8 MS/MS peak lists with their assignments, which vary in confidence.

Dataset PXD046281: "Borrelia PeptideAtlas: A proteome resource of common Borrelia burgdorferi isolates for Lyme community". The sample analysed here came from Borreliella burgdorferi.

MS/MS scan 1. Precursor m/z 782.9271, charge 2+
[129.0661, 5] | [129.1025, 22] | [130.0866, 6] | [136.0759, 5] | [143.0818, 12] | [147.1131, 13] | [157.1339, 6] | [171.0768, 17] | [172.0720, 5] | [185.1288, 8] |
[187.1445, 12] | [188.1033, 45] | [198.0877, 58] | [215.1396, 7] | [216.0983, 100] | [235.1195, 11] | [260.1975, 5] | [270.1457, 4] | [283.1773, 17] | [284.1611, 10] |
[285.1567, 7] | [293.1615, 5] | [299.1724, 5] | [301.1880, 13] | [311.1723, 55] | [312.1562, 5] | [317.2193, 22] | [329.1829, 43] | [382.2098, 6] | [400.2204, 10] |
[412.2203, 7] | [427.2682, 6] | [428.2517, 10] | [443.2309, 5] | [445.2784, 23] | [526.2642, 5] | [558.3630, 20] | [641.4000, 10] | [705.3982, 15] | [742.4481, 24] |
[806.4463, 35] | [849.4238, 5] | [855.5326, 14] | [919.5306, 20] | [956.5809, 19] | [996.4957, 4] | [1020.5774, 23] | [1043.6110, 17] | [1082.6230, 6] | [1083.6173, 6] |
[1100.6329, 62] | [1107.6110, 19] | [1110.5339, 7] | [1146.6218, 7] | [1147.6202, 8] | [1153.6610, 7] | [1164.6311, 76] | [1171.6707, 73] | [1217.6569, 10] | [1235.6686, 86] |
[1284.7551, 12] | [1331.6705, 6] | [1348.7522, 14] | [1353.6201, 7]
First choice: NTIAGSTLTM(ox)IQGLK with an M+1 precursor
Reliability: secure, 99%
Molecular formula: C66H118N18O23S
Bond coverage: 13 of 14
Peak labels: internal AG (129.0661), y(1)-H2O (129.1025), y(1)-NH3 (130.0866), y(1) (147.1131), internal IA-CO (157.1339), internal IA (185.1288), internal TI-CO (187.1445), a(2) (188.1033), b(2)-H2O (198.0877), internal TI (215.1396), b(2) (216.0983), y(2) (260.1975), internal IQG (299.1724), a(3) (301.1880), b(3)-H2O (311.1723), b(3)-NH3 (312.1562), y(3) (317.2193), b(3) (329.1829), b(4)-H2O (382.2098), b(4) (400.2204), y(4)-H2O (427.2682), y(4)-NH3 (428.2517), y(4) (445.2784), b(6)-H2O (526.2642), y(5) (558.3630), y(6)-CH4SO (641.4000), y(6) (705.3982), y(7)-CH4SO (742.4481), y(7) (806.4463), y(8)-CH4SO (855.5326), y(8) (919.5306), y(9)-CH4SO (956.5809), y(9) (1020.5774), y(10)-CH4SO (1043.6110), y(11)-CH4SO (1100.6329), y(10) (1107.6110), y(11)-H2O (1146.6218), y(11)-H2O M+1 (1147.6202), y(11) (1164.6311), y(12)-CH4SO (1171.6707), y(12)-H2O (1217.6569), y(12) (1235.6686), y(13)-CH4SO (1284.7551), y(13) (1348.7522)

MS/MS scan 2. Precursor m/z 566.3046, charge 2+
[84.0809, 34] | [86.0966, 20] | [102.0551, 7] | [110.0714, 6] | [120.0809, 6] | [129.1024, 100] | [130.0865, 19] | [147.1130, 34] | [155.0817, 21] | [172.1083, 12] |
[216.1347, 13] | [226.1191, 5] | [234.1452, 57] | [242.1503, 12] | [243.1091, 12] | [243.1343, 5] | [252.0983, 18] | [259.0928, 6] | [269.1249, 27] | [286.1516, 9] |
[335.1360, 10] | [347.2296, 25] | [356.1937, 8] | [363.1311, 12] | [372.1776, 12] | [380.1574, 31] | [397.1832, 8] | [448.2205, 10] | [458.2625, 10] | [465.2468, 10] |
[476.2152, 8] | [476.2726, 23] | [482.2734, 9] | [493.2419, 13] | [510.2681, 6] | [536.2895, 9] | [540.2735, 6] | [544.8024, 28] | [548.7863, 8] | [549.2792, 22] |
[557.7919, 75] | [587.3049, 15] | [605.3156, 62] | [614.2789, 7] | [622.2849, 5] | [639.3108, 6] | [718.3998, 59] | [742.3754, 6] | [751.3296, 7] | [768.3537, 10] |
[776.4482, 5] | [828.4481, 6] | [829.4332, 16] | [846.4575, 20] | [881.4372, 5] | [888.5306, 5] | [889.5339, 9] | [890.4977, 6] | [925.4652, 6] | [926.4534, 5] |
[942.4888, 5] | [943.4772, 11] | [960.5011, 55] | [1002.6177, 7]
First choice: (ac)-KNQIEELSK with an M+1 precursor
Reliability: favoured, 70%
Other possibilities: (ac)-KN(deam)QIEELSK (outside chance, 15%)
A deamidated peptide is hard to tell from a heavier isotope of the unmodified one.
Peak labels for the leading candidate: immonium K-NH3 (84.0809), immonium L/I (86.0966), immonium E (102.0551), y(1)-H2O (129.1024), y(1)-NH3 (130.0865), y(1) (147.1130), y(2)-H2O (216.1347), y(2) (234.1452), internal QI (242.1503), internal NQ (243.1091), internal IE (243.1343), internal EE (259.0928), y(3) (347.2296), internal NQI (356.1937), internal IEE (372.1776), y(4)-H2O (458.2625), y(4) (476.2726), y(5)-H2O (587.3049), y(5) (605.3156), y(6) (718.3998), y(7)-H2O (828.4481), y(7)-NH3 (829.4332), y(7) (846.4575), y(8)-H2O (942.4888), y(8)-NH3 (943.4772), y(8) (960.5011)

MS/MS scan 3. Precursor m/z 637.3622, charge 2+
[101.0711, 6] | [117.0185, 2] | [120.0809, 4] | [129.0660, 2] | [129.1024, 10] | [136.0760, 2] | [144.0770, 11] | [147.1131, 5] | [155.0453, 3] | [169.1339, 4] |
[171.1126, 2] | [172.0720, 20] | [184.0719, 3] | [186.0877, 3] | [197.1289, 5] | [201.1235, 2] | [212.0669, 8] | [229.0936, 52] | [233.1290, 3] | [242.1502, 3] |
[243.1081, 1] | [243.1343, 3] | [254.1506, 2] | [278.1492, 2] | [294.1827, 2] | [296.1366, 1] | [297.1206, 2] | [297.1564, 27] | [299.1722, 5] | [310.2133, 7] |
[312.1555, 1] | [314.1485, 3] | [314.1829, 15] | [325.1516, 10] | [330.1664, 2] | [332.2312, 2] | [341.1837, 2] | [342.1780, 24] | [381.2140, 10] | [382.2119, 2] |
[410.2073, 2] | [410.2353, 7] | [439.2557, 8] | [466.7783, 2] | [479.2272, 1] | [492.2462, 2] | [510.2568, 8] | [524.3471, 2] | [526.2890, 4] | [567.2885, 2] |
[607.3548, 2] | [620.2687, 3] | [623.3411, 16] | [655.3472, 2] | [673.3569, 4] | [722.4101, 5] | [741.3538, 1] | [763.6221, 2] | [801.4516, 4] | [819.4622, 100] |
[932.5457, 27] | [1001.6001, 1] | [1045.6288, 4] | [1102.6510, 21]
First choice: none found

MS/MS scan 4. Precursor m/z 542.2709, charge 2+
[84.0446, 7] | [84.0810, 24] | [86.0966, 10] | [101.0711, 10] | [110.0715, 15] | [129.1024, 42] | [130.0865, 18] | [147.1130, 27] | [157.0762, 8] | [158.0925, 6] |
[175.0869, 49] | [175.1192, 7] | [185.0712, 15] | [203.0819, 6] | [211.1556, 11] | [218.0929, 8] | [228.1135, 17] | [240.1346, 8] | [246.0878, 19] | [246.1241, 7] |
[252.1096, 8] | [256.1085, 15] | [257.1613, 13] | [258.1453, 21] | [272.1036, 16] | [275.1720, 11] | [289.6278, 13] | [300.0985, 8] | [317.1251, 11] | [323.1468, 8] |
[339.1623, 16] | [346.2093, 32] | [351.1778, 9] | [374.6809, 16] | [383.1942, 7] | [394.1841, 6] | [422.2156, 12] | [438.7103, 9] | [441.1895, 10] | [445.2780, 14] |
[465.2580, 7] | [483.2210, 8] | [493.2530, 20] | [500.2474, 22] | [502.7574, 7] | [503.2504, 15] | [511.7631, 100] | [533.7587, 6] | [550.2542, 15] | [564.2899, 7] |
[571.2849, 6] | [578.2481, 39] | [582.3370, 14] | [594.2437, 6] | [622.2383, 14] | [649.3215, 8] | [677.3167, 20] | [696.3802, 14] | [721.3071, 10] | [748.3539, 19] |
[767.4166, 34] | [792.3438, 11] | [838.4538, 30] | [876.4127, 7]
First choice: (ac)-W(ox)AANHVAQK with an M+1 precursor
Reliability: probable, 90%
Molecular formula: C48H71N15O14
Bond coverage: 8 of 8
Peak labels: immonium Q-NH3 (84.0446), immonium K-NH3 (84.0810), immonium Q (101.0711), immonium H (110.0715), y(1)-H2O (129.1024), y(1)-NH3 (130.0865), y(1) (147.1130), y(2)-H2O (257.1613), y(2)-NH3 (258.1453), y(2) (275.1720), internal ANH (323.1468), y(3) (346.2093), internal NHV (351.1778), internal AANH (394.1841), internal ANHV (422.2156), y(4) (445.2780), y(5) (582.3370), y(6) (696.3802), y(7) (767.4166), y(8) (838.4538)

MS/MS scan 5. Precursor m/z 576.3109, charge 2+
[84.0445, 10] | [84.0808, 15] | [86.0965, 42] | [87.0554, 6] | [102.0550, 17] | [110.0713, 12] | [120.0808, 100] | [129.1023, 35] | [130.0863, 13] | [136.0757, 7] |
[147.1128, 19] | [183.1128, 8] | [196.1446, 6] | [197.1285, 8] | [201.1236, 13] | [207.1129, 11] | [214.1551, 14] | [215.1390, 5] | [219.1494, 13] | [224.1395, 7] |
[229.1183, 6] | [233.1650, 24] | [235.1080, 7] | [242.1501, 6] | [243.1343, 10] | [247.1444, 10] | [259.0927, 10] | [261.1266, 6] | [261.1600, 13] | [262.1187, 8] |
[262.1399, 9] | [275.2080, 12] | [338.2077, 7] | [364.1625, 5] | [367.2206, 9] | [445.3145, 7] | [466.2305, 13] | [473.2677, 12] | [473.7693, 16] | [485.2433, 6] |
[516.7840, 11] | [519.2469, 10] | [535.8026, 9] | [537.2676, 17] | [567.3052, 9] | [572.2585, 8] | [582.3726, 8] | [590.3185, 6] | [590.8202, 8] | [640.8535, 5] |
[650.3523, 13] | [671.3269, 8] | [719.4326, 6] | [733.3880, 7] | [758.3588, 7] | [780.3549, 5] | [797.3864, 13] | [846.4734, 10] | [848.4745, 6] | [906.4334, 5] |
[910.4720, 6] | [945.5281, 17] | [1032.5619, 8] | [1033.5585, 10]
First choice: QLIM(ox)IAGFDK
Reliability: secure, 99%
Molecular formula: C52H86N12O15S
Bond coverage: 7 of 9
Peak labels: immonium Q-NH3 (84.0445), immonium K-NH3 (84.0808), immonium L/I (86.0965), immonium F (120.0808), y(1)-H2O (129.1023), y(1)-NH3 (130.0863), y(1) (147.1128), a(2) (214.1551), b(2)-H2O (224.1395), b(2) (242.1501), internal IM(ox) (261.1266), y(2) (262.1399), b(3)-NH3 (338.2077), y(4) (466.2305), b(4)-NH3 (485.2433), y(5) (537.2676), parent-H2O++ (567.3052), y(6) (650.3523), y(7)-CH4SO (733.3880), y(7)-NH3 (780.3549), y(7) (797.3864), y(8)-CH4SO (846.4734), y(8) (910.4720)

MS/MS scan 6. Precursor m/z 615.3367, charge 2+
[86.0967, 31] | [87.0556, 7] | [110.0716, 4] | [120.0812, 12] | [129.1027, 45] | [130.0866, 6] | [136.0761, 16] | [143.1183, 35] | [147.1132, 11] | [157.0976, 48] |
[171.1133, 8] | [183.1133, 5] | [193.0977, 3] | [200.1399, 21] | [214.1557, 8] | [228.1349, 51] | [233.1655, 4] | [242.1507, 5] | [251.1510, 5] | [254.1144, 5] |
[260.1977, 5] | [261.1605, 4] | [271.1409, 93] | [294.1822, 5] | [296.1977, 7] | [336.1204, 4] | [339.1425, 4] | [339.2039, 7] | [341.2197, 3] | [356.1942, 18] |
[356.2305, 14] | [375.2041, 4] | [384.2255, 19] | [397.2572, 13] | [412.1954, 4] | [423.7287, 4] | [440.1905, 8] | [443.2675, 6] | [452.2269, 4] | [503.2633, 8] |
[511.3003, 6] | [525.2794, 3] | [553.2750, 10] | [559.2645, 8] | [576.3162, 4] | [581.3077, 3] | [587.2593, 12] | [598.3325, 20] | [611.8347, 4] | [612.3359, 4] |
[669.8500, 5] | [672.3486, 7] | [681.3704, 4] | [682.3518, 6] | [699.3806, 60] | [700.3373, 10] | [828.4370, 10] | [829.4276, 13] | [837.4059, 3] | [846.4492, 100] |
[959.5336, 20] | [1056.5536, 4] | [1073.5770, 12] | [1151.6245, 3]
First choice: (ac)-LNIFTSNHLK with an M+1 precursor
Reliability: uncertain, 50%
Other possibilities: (ac)-LN(deam)IFTSNHLK (outside chance, 35%)
A deamidated peptide is hard to tell from a heavier isotope of the unmodified one.
Peak labels for the leading candidate: immonium L/I (86.0967), immonium N (87.0556), immonium H (110.0716), immonium F (120.0812), y(1)-H2O (129.1027), y(1)-NH3 (130.0866), y(1) (147.1132), a(2) (242.1507), y(2) (260.1977), internal SNH (339.1425), internal NIF (375.2041), y(3) (397.2572), y(7)++ (423.7287), internal TSNH (440.1905), internal SNHL (452.2269), y(4) (511.3003), y(5)-NH3 (581.3077), y(5) (598.3325), y(6)-H2O (681.3704), y(6)-NH3 (682.3518), y(6) (699.3806), y(7)-H2O (828.4370), y(7)-NH3 (829.4276), y(7) (846.4492), y(8) (959.5336), y(9)-NH3 (1056.5536), y(9) (1073.5770)

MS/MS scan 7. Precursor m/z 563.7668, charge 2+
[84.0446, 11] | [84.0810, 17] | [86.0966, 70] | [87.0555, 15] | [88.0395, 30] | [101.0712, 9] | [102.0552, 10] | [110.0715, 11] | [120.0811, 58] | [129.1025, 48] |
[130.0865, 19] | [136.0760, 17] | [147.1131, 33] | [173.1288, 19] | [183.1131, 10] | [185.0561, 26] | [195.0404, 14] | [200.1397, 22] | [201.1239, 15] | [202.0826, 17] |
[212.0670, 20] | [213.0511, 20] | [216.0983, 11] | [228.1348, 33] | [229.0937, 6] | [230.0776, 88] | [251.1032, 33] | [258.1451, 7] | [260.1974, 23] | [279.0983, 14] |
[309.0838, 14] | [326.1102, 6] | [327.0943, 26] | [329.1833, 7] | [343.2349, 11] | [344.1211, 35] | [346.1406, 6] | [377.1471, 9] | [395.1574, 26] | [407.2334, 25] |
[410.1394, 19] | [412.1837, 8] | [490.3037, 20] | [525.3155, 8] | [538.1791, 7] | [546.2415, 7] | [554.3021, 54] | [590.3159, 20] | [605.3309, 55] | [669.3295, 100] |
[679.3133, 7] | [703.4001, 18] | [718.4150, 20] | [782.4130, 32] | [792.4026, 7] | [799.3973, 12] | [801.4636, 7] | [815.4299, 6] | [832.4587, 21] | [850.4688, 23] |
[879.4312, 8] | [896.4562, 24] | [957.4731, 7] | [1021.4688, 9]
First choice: DNNIDFM(ox)LK with an M+1 precursor
Reliability: secure, 99%
Molecular formula: C48H76N12O17S
Bond coverage: 7 of 8
Peak labels: immonium K-NH3 (84.0810), immonium L/I (86.0966), immonium N (87.0555), a(1) (88.0395), immonium F (120.0811), y(1)-H2O (129.1025), y(1)-NH3 (130.0865), y(1) (147.1131), internal NI-CO (200.1397), a(2) (202.0826), b(2)-H2O (212.0670), b(2)-NH3 (213.0511), internal NI (228.1348), internal NN (229.0937), b(2) (230.0776), y(2) (260.1974), b(3)-H2O (326.1102), b(3)-NH3 (327.0943), y(3)-CH4SO (343.2349), b(3) (344.1211), y(3) (407.2334), internal DFM(ox) (410.1394), y(4)-CH4SO (490.3037), y(4) (554.3021), y(5)-CH4SO (605.3309), y(5) (669.3295), y(6)-CH4SO (718.4150), y(6) (782.4130), y(7)-CH4SO (832.4587), y(7)-NH3 (879.4312), y(7) (896.4562)

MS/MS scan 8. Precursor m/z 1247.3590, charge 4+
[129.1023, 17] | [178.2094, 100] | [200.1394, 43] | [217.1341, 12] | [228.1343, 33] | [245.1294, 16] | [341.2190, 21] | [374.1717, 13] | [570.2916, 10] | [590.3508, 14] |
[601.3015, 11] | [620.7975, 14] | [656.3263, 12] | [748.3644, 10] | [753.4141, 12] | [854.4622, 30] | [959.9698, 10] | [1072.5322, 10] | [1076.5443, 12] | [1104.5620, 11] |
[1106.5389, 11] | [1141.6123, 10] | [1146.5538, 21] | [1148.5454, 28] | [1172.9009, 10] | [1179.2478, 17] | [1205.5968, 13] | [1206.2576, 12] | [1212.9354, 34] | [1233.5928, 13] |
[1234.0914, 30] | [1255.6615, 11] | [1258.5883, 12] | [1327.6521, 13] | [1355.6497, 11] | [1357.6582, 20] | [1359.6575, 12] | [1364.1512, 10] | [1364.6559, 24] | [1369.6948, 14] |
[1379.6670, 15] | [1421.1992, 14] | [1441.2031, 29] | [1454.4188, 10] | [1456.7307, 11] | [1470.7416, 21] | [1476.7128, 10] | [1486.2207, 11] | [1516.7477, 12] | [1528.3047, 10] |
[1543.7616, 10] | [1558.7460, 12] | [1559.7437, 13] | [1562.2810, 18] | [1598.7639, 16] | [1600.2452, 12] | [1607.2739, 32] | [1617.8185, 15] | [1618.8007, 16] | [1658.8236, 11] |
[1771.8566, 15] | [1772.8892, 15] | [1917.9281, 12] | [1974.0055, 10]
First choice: unassigned